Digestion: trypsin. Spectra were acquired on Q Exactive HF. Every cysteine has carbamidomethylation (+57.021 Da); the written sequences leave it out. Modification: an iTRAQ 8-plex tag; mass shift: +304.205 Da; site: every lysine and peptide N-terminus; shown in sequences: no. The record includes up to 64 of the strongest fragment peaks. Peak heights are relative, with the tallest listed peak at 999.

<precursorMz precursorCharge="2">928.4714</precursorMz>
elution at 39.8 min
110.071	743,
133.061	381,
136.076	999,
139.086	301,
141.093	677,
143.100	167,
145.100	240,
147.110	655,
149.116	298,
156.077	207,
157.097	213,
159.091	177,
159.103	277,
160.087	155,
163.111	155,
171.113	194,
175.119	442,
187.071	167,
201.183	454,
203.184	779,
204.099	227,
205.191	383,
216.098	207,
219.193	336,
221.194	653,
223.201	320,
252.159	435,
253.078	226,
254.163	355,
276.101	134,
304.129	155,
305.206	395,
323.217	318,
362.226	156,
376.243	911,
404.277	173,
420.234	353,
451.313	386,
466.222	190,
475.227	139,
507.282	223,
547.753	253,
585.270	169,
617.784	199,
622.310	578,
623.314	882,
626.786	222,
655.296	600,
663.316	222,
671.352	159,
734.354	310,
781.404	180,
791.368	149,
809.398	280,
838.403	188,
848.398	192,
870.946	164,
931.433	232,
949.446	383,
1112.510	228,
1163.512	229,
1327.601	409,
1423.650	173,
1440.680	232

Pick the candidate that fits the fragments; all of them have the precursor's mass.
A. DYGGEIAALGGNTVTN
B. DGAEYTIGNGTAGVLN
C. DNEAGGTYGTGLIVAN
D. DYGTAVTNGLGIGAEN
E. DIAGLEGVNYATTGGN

Option: C; peptide: DNEAGGTYGTGLIVAN. Ion types: b and y; matched: 2 for A, 2 for B, 11 for C, 2 for D and 2 for E.

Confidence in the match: 99%
Annotated peaks:
m/z 133.061: y_1
m/z 136.076: Y immonium
m/z 187.071: y_2-NH3
m/z 204.099: y_2
m/z 216.098: internal GGT
m/z 420.234: b_1
m/z 663.316: b_3
m/z 734.354: b_4
m/z 791.368: b_5
m/z 848.398: b_6
m/z 931.433: b_7-H2O
m/z 949.446: b_7
m/z 1112.510: b_8
m/z 1327.601: b_11
m/z 1423.650: b_12-NH3
m/z 1440.680: b_12